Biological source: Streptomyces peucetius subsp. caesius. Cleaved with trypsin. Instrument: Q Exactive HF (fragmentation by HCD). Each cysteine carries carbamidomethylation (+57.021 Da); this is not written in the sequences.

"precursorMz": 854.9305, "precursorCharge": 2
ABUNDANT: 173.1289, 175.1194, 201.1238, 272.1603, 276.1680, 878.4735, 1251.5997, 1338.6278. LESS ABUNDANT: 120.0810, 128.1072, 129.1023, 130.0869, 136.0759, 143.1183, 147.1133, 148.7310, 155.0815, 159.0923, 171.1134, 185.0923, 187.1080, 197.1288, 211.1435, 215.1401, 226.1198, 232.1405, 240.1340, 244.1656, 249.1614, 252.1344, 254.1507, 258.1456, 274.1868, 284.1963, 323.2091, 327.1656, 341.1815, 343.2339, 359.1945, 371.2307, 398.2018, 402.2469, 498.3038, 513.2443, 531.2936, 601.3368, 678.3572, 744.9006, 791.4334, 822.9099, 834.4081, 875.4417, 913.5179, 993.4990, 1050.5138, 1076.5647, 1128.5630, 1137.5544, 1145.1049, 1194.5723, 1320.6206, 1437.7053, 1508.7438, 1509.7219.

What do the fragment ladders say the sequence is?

At charge 2+, a precursor m/z of 854.9305 gives a neutral mass of 1707.846 Da.

The y series is read from the C-terminus and starts from water plus a proton (19.018):
y1 175.1194: +156.1016 = R
y2 274.1868: +99.0674 = V
y3 402.2469: +128.0601 = Q
y4 531.2936: +129.0467 = E
y5 678.3572: +147.0636 = F
y6 791.4334: +113.0762 = L/I
y7 878.4735: +87.0401 = S
y8 993.4990: +115.0255 = D
y9 1050.5138: +57.0148 = G
y10 1137.5544: +87.0406 = S
y11 1194.5723: +57.0179 = G
y12 1251.5997: +57.0274 = G
y13 1338.6278: +87.0281 = S
y14 1437.7053: +99.0775 = V
y15 1508.7438: +71.0385 = A
From the final y ion to the whole peptide (MH+): 200.11 = a gap consistent with L/I + S, or T + V

b ions read from the N-terminal end; the starting point is a proton (1.007):
b2 201.1238: +200.1165 = a gap consistent with L/I + S, or T + V
b3 272.1603: +71.0365 = A
b4 371.2307: +99.0704 = V

Partial sequence: [200.1165]AVSGGSGDSLFEQVR. Any L could be I.

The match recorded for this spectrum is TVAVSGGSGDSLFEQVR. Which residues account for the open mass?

200.1165 Da is TV, whose residues add up to 200.116.
Its calculated mass is 1707.843 Da, and the precursor gives 1707.846.

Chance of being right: 0.99
Fragment annotation: 120.08 (immonium F); 143.12 (internal VA-CO); 171.11 (internal VA); 173.13 (a2); 175.12 (y1); 187.11 (internal VS); 201.12 (b2); 240.13 (internal AVS-H2O); 244.17 (a3); 254.15 (b3-H2O); 258.15 (internal AVS); 272.16 (b3); 274.19 (y2); 343.23 (a4); 371.23 (b4); 402.25 (y3); 531.29 (y4); 678.36 (y5); 791.43 (y6); 878.47 (y7); 993.50 (y8); 1050.51 (y9); 1137.55 (y10); 1194.57 (y11); 1251.60 (y12); 1320.62 (y13-H2O); 1338.63 (y13); 1437.71 (y14); 1508.74 (y15)